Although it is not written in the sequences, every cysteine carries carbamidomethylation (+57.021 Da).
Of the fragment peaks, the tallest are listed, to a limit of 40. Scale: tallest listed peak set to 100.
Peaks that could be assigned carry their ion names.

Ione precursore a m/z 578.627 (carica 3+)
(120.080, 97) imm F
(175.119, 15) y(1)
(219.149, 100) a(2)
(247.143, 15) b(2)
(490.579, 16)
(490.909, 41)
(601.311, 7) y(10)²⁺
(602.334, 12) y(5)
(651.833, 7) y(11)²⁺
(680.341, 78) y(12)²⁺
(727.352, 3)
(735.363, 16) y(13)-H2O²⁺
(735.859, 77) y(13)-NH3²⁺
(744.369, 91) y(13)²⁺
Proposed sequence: FVQGTAYHIDEAARR (90%)
Mods: none
Elemental formula: C76H116N24O23
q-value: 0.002
Source protein: Pyridine nucleotide-disulphide oxidoreductase family protein (PP_2867, Q88IY2)
Position in protein: 72-86
Species: Pseudomonas putida
Neutral mass: 1732.859 Da

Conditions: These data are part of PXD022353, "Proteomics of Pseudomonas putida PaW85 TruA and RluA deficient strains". Species: Pseudomonas putida KT2440. Experimental condition: strain: PaW85 (KT2440 isogenic); material: whole cells; genotype: rluA deletion; medium: M9 glucose + casamino acids; time: mid-log phase. Proteins were proteolysed with trypsin. Measurements were performed with LTQ Orbitrap XL as the instrument.